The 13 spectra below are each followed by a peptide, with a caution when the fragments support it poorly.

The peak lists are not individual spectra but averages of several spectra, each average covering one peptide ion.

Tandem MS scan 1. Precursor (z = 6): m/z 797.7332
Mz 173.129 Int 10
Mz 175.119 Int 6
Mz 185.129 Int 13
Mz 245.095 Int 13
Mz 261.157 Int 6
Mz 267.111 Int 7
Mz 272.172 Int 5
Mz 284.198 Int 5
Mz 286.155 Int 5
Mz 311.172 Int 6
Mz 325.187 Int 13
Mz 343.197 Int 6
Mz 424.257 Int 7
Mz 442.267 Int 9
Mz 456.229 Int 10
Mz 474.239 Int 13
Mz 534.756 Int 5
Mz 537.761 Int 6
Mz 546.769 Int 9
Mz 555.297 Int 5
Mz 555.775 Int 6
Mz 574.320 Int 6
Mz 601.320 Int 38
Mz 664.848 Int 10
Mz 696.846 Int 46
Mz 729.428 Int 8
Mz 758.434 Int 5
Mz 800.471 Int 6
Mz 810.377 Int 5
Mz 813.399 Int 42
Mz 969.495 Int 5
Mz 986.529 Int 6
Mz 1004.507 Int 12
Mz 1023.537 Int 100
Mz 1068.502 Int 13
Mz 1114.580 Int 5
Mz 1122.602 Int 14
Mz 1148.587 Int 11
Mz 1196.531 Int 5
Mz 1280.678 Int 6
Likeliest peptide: LVMYLGHAVELGTYDEVYHN[Deamidated]PLHPYTRALM[Oxidation]SAVPIPDPDLEK (30%); or LVM[Oxidation]YLGHAVELGTYDEVYHN[Deamidated]PLHPYTRALMSAVPIPDPDLEK (30%); or none of these (40%)
These differ only in where the modification sits.
Explained peaks for the first candidate:
m/z 601.320: y5
m/z 813.399: y7
m/z 1023.537: y9
m/z 1122.602: y10
m/z 1280.678: y12

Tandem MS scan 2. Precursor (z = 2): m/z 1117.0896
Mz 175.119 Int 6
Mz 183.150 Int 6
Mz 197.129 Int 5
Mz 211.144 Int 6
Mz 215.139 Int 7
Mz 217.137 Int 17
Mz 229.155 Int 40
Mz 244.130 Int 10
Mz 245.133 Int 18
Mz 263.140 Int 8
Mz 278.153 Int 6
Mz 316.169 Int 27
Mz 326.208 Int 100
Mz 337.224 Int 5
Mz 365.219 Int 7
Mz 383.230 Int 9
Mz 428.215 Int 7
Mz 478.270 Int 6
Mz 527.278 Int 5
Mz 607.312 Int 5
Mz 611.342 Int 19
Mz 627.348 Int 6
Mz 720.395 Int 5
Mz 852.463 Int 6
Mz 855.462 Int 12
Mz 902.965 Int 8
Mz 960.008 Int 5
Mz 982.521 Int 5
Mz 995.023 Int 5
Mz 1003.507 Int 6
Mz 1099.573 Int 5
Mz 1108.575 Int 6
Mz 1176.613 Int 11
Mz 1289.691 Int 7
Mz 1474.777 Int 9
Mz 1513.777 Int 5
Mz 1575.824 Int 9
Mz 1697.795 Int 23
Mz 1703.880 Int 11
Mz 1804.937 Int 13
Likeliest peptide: MIAITGATGQLGHYVIESLMK (99%)
Modifications: none | Elemental formula: C99H165N25O29S2 | Explained intensity: 37% | Organism: Escherichia coli
Explained peaks:
m/z 217.137: a2
m/z 245.133: b2
m/z 278.153: y2
m/z 316.169: b3
m/z 478.270: y4
m/z 607.312: y5
m/z 720.395: y6
m/z 902.965: y17^2+
m/z 982.521: y8
m/z 995.023: y19^2+
m/z 1108.575: prec-NH3^2+
m/z 1176.613: y10
m/z 1289.691: y11
m/z 1474.777: y13
m/z 1513.777: b15
m/z 1575.824: y14
m/z 1703.880: y16
m/z 1804.937: y17

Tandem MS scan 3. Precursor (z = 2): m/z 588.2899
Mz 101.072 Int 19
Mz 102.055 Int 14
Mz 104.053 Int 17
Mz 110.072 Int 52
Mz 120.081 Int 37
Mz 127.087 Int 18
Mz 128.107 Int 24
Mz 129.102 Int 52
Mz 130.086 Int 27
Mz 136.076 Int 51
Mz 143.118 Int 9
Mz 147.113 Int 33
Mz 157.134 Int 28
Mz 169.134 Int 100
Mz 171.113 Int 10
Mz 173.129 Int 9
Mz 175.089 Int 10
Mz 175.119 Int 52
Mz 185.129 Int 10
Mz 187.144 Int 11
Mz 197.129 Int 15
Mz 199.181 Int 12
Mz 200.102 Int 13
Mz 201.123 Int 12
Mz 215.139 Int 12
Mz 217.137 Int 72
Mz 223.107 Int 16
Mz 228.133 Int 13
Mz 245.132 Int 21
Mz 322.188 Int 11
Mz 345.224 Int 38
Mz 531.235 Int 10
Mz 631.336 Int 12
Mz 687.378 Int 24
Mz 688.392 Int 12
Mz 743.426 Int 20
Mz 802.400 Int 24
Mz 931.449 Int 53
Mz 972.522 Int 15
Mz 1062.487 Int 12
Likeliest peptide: LMEDLNDGLR (99%)
Modifications: none | Elemental formula: C48H82N14O18S | Explained intensity: 34% | Organism: Escherichia coli
Explained peaks:
m/z 102.055: immonium E
m/z 104.053: immonium M
m/z 175.119: y1
m/z 217.137: a2
m/z 245.132: b2
m/z 345.224: y3
m/z 687.378: y6
m/z 688.392: y6 13C
m/z 802.400: y7
m/z 931.449: y8
m/z 1062.487: y9

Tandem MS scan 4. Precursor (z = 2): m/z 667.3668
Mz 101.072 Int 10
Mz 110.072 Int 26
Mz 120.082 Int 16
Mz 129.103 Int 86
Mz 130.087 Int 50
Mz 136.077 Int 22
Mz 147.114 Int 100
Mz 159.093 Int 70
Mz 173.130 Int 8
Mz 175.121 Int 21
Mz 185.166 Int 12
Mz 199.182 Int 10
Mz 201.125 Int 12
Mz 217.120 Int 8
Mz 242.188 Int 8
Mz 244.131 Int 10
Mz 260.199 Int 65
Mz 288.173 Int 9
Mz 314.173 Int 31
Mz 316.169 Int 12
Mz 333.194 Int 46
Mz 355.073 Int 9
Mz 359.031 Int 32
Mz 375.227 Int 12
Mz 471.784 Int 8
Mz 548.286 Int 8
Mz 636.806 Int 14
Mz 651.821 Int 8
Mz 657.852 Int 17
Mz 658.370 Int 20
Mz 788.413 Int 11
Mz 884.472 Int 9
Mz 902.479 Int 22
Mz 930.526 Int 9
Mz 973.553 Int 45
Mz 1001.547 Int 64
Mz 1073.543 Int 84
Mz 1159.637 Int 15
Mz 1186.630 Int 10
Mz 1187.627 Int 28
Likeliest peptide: LYDRVPASVWK (99%)
Modifications: none | Elemental formula: C63H96N16O16 | Explained intensity: 57%
Explained peaks:
m/z 129.103: y1-H2O
m/z 130.087: y1-NH3
m/z 136.077: immonium Y
m/z 147.114: y1
m/z 159.093: immonium W
m/z 316.169: y2-NH3
m/z 333.194: y2
m/z 471.784: y8^2+
m/z 548.286: b4
m/z 658.370: prec-H2O^2+
m/z 884.472: b8-H2O
m/z 902.479: b8
m/z 973.553: a9
m/z 1001.547: b9
m/z 1159.637: a10
m/z 1187.627: b10

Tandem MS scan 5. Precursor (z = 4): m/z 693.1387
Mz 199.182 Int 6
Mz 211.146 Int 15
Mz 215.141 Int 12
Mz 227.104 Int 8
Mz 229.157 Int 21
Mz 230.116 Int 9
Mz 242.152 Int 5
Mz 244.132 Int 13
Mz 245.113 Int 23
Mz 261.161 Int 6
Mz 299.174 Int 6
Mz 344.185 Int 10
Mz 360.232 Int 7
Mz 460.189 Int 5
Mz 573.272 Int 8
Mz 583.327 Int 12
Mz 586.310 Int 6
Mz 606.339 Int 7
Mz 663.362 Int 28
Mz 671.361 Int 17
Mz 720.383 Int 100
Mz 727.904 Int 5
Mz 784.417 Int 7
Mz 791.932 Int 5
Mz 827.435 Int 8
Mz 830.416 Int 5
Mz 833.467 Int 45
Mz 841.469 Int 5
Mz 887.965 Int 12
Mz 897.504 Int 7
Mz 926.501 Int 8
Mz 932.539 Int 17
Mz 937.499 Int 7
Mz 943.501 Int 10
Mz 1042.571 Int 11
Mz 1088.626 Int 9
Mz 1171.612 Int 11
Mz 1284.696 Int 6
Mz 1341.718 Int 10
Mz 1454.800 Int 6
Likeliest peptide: MAQEIKELVELGIQVGVVIGGGNLFR (99%)
Modifications: none | Elemental formula: C124H209N33O36S | Explained intensity: 64% | Organism: Escherichia coli
Explained peaks:
m/z 242.152: internal IQ
m/z 261.161: internal LF
m/z 299.174: internal GIQ
m/z 460.189: b4
m/z 573.272: b5
m/z 586.310: b10^2+
m/z 606.339: y5
m/z 663.362: y6
m/z 671.361: b12^2+
m/z 720.383: y7
m/z 727.904: b13^2+
m/z 791.932: b14^2+
m/z 830.416: b7
m/z 833.467: y8
m/z 841.469: b15^2+
m/z 932.539: y9
m/z 943.501: b8
m/z 1042.571: b9
m/z 1088.626: y11
m/z 1171.612: b10
m/z 1284.696: b11
m/z 1341.718: b12
m/z 1454.800: b13

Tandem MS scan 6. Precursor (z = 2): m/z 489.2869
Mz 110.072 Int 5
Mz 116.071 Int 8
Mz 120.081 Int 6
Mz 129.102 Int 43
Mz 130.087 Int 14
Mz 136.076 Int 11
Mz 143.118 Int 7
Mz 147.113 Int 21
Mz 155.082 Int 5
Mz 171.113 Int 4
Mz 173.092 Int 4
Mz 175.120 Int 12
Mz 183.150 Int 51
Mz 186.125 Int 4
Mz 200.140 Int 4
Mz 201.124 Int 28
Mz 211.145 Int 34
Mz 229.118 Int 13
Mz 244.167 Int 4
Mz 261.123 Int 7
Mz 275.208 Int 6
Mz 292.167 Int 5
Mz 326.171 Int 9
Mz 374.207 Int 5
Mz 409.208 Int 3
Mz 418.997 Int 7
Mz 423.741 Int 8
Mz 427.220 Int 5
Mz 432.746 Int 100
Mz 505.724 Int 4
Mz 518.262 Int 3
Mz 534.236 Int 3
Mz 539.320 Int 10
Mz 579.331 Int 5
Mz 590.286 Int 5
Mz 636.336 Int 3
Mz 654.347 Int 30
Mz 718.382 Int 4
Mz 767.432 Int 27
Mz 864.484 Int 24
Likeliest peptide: LPIDTYKK (99%)
Modifications: none | Elemental formula: C46H76N10O13 | Explained intensity: 82% | Organism: Escherichia coli
Explained peaks:
m/z 129.102: y1-H2O
m/z 130.087: y1-NH3
m/z 136.076: immonium Y
m/z 147.113: y1
m/z 183.150: a2
m/z 201.124: internal ID-CO
m/z 211.145: b2
m/z 229.118: internal ID
m/z 275.208: y2
m/z 292.167: internal YK
m/z 326.171: internal PID
m/z 423.741: y7-H2O^2+
m/z 427.220: internal PIDT
m/z 432.746: y7^2+
m/z 539.320: y4
m/z 590.286: internal PIDTY
m/z 636.336: y5-H2O
m/z 654.347: y5
m/z 718.382: internal PIDTYK
m/z 767.432: y6
m/z 864.484: y7

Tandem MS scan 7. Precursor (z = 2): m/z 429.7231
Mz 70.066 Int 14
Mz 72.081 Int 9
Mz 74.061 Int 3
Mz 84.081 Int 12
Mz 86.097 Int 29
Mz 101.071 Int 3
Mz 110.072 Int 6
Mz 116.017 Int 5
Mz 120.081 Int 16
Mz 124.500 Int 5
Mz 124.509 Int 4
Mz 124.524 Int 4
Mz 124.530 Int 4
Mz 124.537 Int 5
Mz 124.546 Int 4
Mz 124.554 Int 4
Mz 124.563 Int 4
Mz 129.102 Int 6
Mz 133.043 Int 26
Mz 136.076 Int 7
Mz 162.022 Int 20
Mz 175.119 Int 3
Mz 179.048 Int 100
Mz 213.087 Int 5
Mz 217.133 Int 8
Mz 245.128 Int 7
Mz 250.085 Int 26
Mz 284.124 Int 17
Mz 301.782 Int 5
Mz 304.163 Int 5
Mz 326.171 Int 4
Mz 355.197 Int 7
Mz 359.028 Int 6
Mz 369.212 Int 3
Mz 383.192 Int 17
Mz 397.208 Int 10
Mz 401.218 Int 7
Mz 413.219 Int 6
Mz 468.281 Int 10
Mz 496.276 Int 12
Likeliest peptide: LPDAVIAC[Carbamidomethyl] (99%)
Modifications: carbamidomethylation on C8 | Elemental formula: C37H63N9O12S | Explained intensity: 63% | Organism: Escherichia coli
Explained peaks:
m/z 70.066: immonium P
m/z 72.081: immonium V
m/z 86.097: immonium L/I
m/z 133.043: immonium C(cam)
m/z 179.048: y1
m/z 213.087: internal PD
m/z 250.085: y2
m/z 284.124: internal PDA
m/z 326.171: b3
m/z 369.212: a4
m/z 383.192: internal PDAV
m/z 397.208: b4
m/z 468.281: a5
m/z 496.276: b5

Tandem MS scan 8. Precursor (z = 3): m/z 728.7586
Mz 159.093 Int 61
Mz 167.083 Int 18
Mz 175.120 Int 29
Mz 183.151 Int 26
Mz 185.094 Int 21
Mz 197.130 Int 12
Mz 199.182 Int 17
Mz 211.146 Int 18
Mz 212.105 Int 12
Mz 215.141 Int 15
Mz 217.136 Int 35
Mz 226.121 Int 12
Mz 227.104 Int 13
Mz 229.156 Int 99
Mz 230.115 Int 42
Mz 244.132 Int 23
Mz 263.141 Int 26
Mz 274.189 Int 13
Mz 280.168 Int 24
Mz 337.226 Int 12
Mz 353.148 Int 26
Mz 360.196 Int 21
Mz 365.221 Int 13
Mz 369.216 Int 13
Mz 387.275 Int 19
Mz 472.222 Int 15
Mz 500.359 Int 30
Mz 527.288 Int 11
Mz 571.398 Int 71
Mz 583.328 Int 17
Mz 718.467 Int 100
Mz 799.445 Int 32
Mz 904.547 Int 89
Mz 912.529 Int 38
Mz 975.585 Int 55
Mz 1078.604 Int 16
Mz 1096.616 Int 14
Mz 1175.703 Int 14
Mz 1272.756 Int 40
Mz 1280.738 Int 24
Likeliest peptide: MKIEPSILPSLAWFALIVR (99%)
Modifications: none | Elemental formula: C105H170N24O24S | Explained intensity: 63%
Explained peaks:
m/z 159.093: immonium W
m/z 167.083: internal PS-H2O
m/z 175.120: y1
m/z 183.151: internal LP-CO
m/z 185.094: internal PS
m/z 211.146: internal LP
m/z 227.104: internal EP
m/z 274.189: y2
m/z 369.216: internal PSLA
m/z 387.275: y3
m/z 500.359: y4
m/z 571.398: y5
m/z 718.467: y6
m/z 799.445: b7
m/z 904.547: y7
m/z 912.529: b8
m/z 975.585: y8
m/z 1078.604: b10-H2O
m/z 1096.616: b10
m/z 1175.703: y10
m/z 1272.756: y11
m/z 1280.738: b12

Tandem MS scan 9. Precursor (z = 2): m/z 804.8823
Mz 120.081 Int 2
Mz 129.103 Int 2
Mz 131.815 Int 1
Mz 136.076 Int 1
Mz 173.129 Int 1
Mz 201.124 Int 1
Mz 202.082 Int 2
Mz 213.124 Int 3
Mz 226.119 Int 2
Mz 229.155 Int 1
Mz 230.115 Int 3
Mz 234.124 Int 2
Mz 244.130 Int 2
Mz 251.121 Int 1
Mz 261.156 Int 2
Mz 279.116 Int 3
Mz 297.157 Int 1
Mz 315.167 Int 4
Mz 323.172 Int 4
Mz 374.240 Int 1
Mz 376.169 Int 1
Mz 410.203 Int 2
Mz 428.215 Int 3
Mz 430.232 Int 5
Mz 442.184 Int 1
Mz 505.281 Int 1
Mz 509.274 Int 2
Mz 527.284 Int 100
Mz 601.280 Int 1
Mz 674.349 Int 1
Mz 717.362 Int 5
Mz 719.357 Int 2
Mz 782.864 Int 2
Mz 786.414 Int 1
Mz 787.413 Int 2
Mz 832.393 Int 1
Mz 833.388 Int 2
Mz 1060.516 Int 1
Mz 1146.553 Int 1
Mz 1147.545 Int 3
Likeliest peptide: LSNFSN[Deamidated]LDPDMLNK (90%)
Modifications: deamidation on N6 | Elemental formula: C69H109N17O25S | Explained intensity: 14%
Explained peaks:
m/z 120.081: immonium F
m/z 129.103: y1-H2O
m/z 173.129: a2
m/z 201.124: b2
m/z 244.130: y2-NH3
m/z 261.156: y2
m/z 297.157: b3-H2O
m/z 315.167: b3
m/z 374.240: y3
m/z 505.281: y4
m/z 717.362: y6
m/z 832.393: y7

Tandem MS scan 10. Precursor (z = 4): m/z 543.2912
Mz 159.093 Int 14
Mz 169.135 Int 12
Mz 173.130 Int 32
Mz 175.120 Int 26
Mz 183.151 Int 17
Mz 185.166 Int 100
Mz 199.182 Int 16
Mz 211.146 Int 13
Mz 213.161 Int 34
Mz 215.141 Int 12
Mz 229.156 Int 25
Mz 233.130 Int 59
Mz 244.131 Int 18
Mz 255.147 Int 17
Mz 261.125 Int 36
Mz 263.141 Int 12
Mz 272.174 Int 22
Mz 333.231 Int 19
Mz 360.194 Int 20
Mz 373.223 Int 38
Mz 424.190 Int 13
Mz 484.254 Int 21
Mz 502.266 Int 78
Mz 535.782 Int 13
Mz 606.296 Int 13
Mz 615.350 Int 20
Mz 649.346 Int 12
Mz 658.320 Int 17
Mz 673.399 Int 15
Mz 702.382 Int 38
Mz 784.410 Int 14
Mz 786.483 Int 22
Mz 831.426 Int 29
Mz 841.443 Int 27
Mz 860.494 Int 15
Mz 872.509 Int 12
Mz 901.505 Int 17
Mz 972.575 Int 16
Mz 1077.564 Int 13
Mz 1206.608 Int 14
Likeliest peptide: LVPYYTVKEFVESLETPR (99%)
Modifications: none | Elemental formula: C102H156N22O30 | Explained intensity: 60% | Organism: Escherichia coli
Explained peaks:
m/z 175.120: y1
m/z 185.166: a2
m/z 213.161: b2
m/z 233.130: internal PY-CO
m/z 255.147: y2-NH3
m/z 261.125: internal PY
m/z 272.174: y2
m/z 360.194: internal VPY
m/z 373.223: y3
m/z 424.190: internal PYY
m/z 484.254: y4-H2O
m/z 502.266: y4
m/z 615.350: y5
m/z 702.382: y6
m/z 831.426: y7
m/z 1077.564: y9
m/z 1206.608: y10

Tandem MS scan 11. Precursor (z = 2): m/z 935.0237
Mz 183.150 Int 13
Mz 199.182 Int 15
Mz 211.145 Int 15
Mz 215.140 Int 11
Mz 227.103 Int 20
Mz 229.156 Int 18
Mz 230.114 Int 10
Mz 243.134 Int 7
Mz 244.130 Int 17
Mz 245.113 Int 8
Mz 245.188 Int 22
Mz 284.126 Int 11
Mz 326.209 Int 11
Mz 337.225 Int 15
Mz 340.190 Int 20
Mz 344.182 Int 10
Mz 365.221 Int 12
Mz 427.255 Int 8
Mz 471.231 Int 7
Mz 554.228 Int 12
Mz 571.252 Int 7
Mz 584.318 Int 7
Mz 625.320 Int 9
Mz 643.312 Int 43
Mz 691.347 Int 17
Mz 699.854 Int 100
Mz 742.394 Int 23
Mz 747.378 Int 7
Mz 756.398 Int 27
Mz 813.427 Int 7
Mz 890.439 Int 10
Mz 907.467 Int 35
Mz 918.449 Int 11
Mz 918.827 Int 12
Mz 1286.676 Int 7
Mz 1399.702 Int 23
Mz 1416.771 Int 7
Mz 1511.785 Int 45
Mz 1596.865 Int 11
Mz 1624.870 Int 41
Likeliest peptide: LPELMSLLRDDDILIL (90%)
Modifications: none | Elemental formula: C84H145N19O26S | Explained intensity: 52% | Organism: Escherichia coli
Explained peaks:
m/z 183.150: a2
m/z 211.145: b2
m/z 215.140: internal EL-CO
m/z 227.103: internal PE
m/z 243.134: internal EL
m/z 245.188: y2
m/z 340.190: b3
m/z 471.231: internal PELM
m/z 584.318: b5
m/z 691.347: b12-NH3^2+
m/z 699.854: b12^2+
m/z 756.398: b13^2+
m/z 1416.771: y12
m/z 1511.785: b13
m/z 1596.865: a14
m/z 1624.870: b14

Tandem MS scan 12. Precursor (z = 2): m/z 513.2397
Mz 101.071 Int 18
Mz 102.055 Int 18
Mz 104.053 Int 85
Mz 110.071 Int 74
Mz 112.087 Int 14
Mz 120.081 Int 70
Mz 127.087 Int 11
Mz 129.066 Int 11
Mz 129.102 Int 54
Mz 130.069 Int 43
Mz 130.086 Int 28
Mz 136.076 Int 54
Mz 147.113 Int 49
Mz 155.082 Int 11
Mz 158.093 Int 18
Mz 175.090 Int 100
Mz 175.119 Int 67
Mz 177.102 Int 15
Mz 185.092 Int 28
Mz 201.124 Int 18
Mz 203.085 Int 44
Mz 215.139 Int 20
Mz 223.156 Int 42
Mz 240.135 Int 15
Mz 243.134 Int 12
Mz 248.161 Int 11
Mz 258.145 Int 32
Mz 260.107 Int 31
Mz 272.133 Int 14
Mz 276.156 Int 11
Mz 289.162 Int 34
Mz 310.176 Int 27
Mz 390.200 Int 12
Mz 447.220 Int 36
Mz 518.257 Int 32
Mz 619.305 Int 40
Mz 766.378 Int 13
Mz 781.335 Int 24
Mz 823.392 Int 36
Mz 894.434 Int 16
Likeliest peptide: MAGFTAGNEK (99%)
Modifications: none | Elemental formula: C43H68N12O15S | Explained intensity: 57% | Organism: Escherichia coli
Explained peaks:
m/z 101.071: internal AG-CO
m/z 102.055: immonium E
m/z 104.053: immonium M
m/z 120.081: immonium F
m/z 129.066: internal AG
m/z 129.102: y1-H2O
m/z 130.086: y1-NH3
m/z 147.113: y1
m/z 175.090: a2
m/z 203.085: b2
m/z 258.145: y2-H2O
m/z 260.107: b3
m/z 276.156: y2
m/z 390.200: y3
m/z 447.220: y4
m/z 518.257: y5
m/z 619.305: y6
m/z 766.378: y7
m/z 823.392: y8
m/z 894.434: y9

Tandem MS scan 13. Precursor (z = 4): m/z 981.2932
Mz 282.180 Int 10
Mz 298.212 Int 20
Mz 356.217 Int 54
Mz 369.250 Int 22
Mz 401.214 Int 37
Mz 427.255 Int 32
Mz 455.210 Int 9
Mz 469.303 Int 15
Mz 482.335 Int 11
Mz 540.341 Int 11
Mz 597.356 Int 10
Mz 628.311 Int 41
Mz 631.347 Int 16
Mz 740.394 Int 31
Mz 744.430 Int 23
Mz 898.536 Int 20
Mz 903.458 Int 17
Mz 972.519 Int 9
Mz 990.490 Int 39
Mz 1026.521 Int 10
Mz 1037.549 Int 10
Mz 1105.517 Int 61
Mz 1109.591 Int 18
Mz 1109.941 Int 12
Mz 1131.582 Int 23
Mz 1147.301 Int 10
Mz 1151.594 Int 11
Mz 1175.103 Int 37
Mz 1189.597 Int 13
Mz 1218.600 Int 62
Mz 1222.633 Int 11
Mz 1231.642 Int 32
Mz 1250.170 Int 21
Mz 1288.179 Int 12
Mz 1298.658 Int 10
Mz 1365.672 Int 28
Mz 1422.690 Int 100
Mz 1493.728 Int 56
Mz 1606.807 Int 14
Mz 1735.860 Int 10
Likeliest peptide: MAPALLTGNTIVIKPSEFTPNNAIAFAKIVDEIGLPR (60%); or none of these (40%)
Explained peaks:
m/z 597.356: b6
m/z 1250.170: y23^2+

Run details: This one is from Escherichia coli. The technique used to fragment the peptides was HCD.